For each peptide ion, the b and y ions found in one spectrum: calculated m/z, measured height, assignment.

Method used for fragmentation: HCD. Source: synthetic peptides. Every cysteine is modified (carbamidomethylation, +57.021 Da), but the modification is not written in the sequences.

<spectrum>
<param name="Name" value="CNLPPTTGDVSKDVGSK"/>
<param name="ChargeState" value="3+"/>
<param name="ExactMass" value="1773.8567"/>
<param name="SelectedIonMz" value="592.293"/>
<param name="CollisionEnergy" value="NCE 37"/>
<mz_values>275.0808 694.3568 645.8304 390.2347 147.1128 291.1663 388.1649 1092.5531 597.3041 720.3887 1193.6008 505.2617 1290.6536 234.1448 819.4570 991.5055 633.3566 546.7802</mz_values>
<intensity_values>1.000 0.988 0.404 0.369 0.289 0.250 0.216 0.215 0.196 0.194 0.189 0.180 0.168 0.163 0.159 0.159 0.046 0.045</intensity_values>
<label>"b2" "y14^2" "y13^2" "y4" "y1" "y3" "b3" "y11" "y12^2" "y7" "y12" "y5" "y13" "y2" "y8" "y10" "y6" "y11^2"</label>
</spectrum>

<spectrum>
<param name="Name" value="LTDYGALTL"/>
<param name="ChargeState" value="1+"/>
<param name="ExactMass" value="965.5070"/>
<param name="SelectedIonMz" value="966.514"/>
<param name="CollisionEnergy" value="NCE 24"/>
<mz_values>734.3719 621.2878 835.4196 637.3555 550.2507 474.2922 752.3825 493.2293 330.1660 233.1496 346.2336 853.4302 215.1390 417.2708</mz_values>
<intensity_values>1.000 0.777 0.595 0.101 0.069 0.067 0.059 0.050 0.044 0.028 0.023 0.021 0.019 0.017</intensity_values>
<label>"b7" "b6" "b8" "y6" "b5" "y5" "y7" "b4" "b3" "y2" "y3" "y8" "b2" "y4"</label>
</spectrum>

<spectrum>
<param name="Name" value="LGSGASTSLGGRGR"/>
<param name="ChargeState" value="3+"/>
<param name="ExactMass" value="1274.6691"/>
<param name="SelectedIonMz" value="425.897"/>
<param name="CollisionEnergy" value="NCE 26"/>
<mz_values>581.7998 553.2891 509.7730 445.7438 481.2623 171.1128 402.2278 351.7039 258.1448 574.2831 502.2845 175.1190 251.6459 308.1879 232.1404 615.3685 702.4006</mz_values>
<intensity_values>1.000 0.573 0.250 0.194 0.109 0.098 0.037 0.020 0.016 0.012 0.012 0.010 0.007 0.007 0.006 0.005 0.003</intensity_values>
<label>"y13^2" "y12^2" "y11^2" "y9^2" "y10^2" "b2" "y8^2" "y7^2" "b3" "b7" "y5" "y1" "y5^2" "y6^2" "y2" "y6" "y7"</label>
</spectrum>

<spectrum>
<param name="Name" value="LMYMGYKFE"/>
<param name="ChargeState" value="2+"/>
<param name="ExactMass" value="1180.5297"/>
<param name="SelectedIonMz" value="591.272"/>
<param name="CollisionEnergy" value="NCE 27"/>
<mz_values>937.4124 643.3086 245.1318 774.3491 408.1952 423.2238 1068.4529 586.2871 469.2098 148.0604 1034.4838 534.7301 759.3204 387.6782 887.4154 596.2571 539.2357</mz_values>
<intensity_values>1.000 0.687 0.662 0.484 0.286 0.202 0.144 0.085 0.084 0.065 0.033 0.021 0.021 0.016 0.014 0.013 0.009</intensity_values>
<label>"y7" "y5" "b2" "y6" "b3" "y3" "y8" "y4" "y7^2" "y1" "b8" "y8^2" "b6" "y6^2" "b7" "b5" "b4"</label>
</spectrum>

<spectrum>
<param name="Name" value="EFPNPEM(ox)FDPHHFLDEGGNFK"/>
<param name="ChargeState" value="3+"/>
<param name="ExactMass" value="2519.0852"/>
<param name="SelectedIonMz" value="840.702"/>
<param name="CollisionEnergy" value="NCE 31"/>
<mz_values>699.3335 1016.9465 651.3097 1026.4891 1163.5480 582.2776 147.1128 1397.6597 879.4207 1122.4944 766.3366 277.1183 903.8989 294.1812 522.2671 830.3812 1008.4131 650.8071 968.4202</mz_values>
<intensity_values>1.000 0.587 0.321 0.281 0.262 0.258 0.220 0.202 0.170 0.156 0.136 0.122 0.120 0.087 0.083 0.074 0.049 0.042 0.036</intensity_values>
<label>"y12^2" "y17^2" "y6" "y9" "y10" "y10^2" "y1" "y12" "y8" "y19^2" "y7" "b2" "y15^2" "y2" "y5" "y14^2" "b8" "y11^2" "y16^2"</label>
</spectrum>

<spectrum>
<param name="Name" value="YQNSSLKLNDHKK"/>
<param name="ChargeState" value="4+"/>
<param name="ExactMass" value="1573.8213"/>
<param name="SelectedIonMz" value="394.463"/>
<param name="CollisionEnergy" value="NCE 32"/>
<mz_values>754.4206 206.6370 147.1128 641.3365 412.2667 441.7614 275.2078 585.3355 541.8195 292.1292 471.2599 498.3035 882.5156 377.7140 642.3569 527.2936 406.1721</mz_values>
<intensity_values>1.000 0.806 0.801 0.775 0.741 0.666 0.663 0.501 0.460 0.373 0.350 0.302 0.275 0.263 0.255 0.246 0.094</intensity_values>
<label>"y6" "y3^2" "y1" "y5" "y3" "y7^2" "y2" "y10^2" "y9^2" "b2" "y12^3" "y8^2" "y7" "y6^2" "y11^2" "y4" "b3"</label>
</spectrum>

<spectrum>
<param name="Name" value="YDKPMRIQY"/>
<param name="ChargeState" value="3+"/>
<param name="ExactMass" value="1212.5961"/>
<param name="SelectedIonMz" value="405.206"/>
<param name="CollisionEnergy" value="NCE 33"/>
<mz_values>807.4182 791.3868 182.0812 396.1971 404.2127 710.3654 579.3250 279.0975 468.2602 452.7391 516.7684 310.1397 525.7737 407.1925 104.0514</mz_values>
<intensity_values>1.000 0.367 0.352 0.240 0.136 0.119 0.083 0.069 0.037 0.029 0.026 0.022 0.019 0.012 0.011</intensity_values>
<label>"y6" "b6" "y1" "b6^2" "y6^2" "y5" "y4" "b2" "y7^2" "b7^2" "b8^2" "y2" "y8^2" "b3" "M immonium"</label>
</spectrum>

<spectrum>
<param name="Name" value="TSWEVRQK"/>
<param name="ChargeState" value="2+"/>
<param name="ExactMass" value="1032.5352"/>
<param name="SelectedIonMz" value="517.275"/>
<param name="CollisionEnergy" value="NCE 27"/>
<mz_values>423.2350 845.4628 466.7511 659.3835 530.3409 189.0870 431.2725 504.2089 147.1128 887.4370 759.3784 932.4948 375.1663 275.1714 603.2773</mz_values>
<intensity_values>1.000 0.449 0.435 0.420 0.287 0.232 0.141 0.078 0.070 0.065 0.058 0.051 0.039 0.026 0.011</intensity_values>
<label>"y6^2" "y6" "y7^2" "y5" "y4" "b2" "y3" "b4" "y1" "b7" "b6" "y7" "b3" "y2" "b5"</label>
</spectrum>

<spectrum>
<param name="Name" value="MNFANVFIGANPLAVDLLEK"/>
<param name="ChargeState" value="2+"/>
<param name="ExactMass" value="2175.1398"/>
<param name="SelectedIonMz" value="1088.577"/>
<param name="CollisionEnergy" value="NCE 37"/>
<mz_values>246.0907 393.1591 617.3505 502.3235 997.5928 716.4189 276.1554 389.2395 787.4560 677.3076 464.1962 147.1128 1239.6943 578.2391 620.3508 1111.6357 1352.7784 1499.8468 1182.6729 824.3760 900.5400 937.4600</mz_values>
<intensity_values>1.000 0.540 0.302 0.253 0.238 0.174 0.167 0.160 0.156 0.127 0.120 0.096 0.095 0.086 0.042 0.037 0.034 0.030 0.021 0.018 0.017 0.010</intensity_values>
<label>"b2" "b3" "y5" "y4" "y9" "y6" "y2" "y3" "y7" "b6" "b4" "y1" "y12" "b5" "y12^2" "y10" "y13" "y14" "y11" "b7" "y8" "b8"</label>
</spectrum>

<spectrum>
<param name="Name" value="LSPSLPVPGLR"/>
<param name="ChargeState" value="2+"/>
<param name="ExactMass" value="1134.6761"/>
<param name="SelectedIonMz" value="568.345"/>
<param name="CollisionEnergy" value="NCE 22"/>
<mz_values>468.2873 638.3984 498.2922 201.1234 935.5673 511.8033 298.1761</mz_values>
<intensity_values>1.000 0.309 0.131 0.106 0.062 0.055 0.037</intensity_values>
<label>"y9^2" "y6" "b5" "b2" "y9" "y10^2" "b3"</label>
</spectrum>

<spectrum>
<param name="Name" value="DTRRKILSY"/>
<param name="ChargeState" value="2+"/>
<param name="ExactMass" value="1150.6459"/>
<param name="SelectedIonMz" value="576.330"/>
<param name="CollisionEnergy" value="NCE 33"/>
<mz_values>518.8167 269.1132 485.7932 182.0812 442.2773 385.7352 468.2929 329.1932 623.3763 529.2841 779.4774 217.0819 382.1973 770.4631</mz_values>
<intensity_values>1.000 0.077 0.051 0.044 0.028 0.027 0.024 0.020 0.017 0.014 0.013 0.012 0.006 0.006</intensity_values>
<label>"y8^2" "y2" "b8^2" "y1" "b7^2" "b6^2" "y7^2" "b5^2" "y5" "b4" "y6" "b2" "y3" "b6"</label>
</spectrum>

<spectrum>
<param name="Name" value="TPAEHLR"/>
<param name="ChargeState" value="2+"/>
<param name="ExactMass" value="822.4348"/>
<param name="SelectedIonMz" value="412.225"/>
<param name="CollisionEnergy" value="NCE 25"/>
<mz_values>361.7008 625.3416 554.3045 425.2619 313.1745 199.1077 722.3944 175.1190 270.1448 288.2030 399.1874</mz_values>
<intensity_values>1.000 0.361 0.146 0.117 0.109 0.101 0.090 0.058 0.036 0.030 0.030</intensity_values>
<label>"y6^2" "y5" "y4" "y3" "y5^2" "b2" "y6" "y1" "b3" "y2" "b4"</label>
</spectrum>

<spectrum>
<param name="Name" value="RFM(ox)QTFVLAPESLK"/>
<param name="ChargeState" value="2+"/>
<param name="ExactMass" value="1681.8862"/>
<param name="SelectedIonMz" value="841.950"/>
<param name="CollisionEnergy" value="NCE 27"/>
<mz_values>1110.5764 573.3243 1039.5393 644.3614 347.2289 926.4553 147.1128 757.4454 260.1969 1336.6719 555.7919 1423.7039 520.2733 827.3868 463.7313 1536.7880 856.5139 1003.5823 680.3185</mz_values>
<intensity_values>1.000 0.868 0.293 0.255 0.251 0.233 0.179 0.123 0.109 0.098 0.092 0.086 0.085 0.073 0.068 0.068 0.027 0.023 0.019</intensity_values>
<label>"b9" "y5" "b8" "y6" "y3" "b7" "y1" "y7" "y2" "b11" "b9^2" "b12" "b8^2" "b6" "b7^2" "b13" "y8" "y9" "b5"</label>
</spectrum>